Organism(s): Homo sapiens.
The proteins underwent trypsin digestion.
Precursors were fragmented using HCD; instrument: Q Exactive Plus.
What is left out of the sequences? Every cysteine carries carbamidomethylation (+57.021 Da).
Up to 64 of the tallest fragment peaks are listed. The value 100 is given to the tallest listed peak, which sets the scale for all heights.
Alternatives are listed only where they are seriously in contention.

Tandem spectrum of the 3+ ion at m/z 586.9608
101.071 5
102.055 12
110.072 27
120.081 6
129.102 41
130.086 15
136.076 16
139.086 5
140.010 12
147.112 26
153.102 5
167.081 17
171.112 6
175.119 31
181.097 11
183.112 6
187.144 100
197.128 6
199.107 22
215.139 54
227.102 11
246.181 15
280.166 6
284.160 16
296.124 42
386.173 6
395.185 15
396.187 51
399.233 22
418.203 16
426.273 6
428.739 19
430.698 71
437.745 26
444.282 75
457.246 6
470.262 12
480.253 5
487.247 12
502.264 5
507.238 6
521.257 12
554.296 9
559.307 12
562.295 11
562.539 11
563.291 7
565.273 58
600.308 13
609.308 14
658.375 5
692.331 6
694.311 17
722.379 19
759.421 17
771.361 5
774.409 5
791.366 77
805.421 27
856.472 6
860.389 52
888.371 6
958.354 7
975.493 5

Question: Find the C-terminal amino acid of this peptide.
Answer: K (lysine).

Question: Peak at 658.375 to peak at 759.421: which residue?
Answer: Spacing 101.046 -> threonine (T), residue mass 101.048.

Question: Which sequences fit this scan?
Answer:
1. LERPPET(ph)PTVDPTVK (prob. 0.99)

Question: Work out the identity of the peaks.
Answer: 444.282 y4+; 215.139 a2+; 129.102 y1-H2O+; 805.421 b7-H3PO4+; 147.112 y1+; 399.233 b3+; 722.379 b6+; 428.739 y8++; 759.421 y7+; 246.181 y2+; 130.086 y1-NH3+; 609.308 b11-H3PO4++; 470.262 y9-H3PO4++; 102.055 immonium E; 559.307 y5+; 554.296 p-H3PO4+++; 856.472 y8+; 426.273 y4-H2O+; 774.409 y14-H3PO4++; 658.375 y6+; 480.253 int. ERPP; 502.264 b9-H3PO4++